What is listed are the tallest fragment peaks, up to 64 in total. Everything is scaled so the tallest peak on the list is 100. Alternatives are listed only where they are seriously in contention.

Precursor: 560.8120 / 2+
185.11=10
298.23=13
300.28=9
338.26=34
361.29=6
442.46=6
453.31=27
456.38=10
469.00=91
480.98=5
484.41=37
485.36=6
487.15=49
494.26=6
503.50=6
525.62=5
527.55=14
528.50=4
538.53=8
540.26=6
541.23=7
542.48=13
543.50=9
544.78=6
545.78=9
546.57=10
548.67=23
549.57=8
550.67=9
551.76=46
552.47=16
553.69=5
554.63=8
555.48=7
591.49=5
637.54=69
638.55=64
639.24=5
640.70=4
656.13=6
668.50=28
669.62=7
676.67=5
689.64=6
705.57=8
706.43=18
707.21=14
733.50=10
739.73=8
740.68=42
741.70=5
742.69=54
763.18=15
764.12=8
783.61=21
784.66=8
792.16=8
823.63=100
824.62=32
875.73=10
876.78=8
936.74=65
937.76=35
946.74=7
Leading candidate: AILWALDYR
Confidence: high, 99%
Modifications: none
Calculated mass: 1119.6077 Da
Precursor error: +1.6 ppm
Cleavages seen: 7 of 8
Neutral mass: 1119.609 Da
Labelled peaks:
338.26: y2
453.31: y3
637.54: y5
823.63: y6
936.74: y7
469.00: y7++
525.62: y8++
185.11: b2
298.23: b3
484.41: b4
668.50: b6
783.61: b7
946.74: b8
456.38: a4
551.76: p-H2O++
485.36: b4 M+1
669.62: b6 M+1
784.66: b7 M+1
824.62: y6 M+1
937.76: y7 M+1

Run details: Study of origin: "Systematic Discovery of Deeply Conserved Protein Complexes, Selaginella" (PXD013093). Species sampled: Selaginella moellendorffii. Recorded for this sample: run type: fraction series; material: green tissue; extract: native protein extract, size exclusion chromatography; fraction: SEC fraction 26. Enzyme used for proteolysis: trypsin. The instrument in this experiment was Orbitrap Fusion Lumos. Fragments were measured at unit resolution, so match them within 0.5 m/z.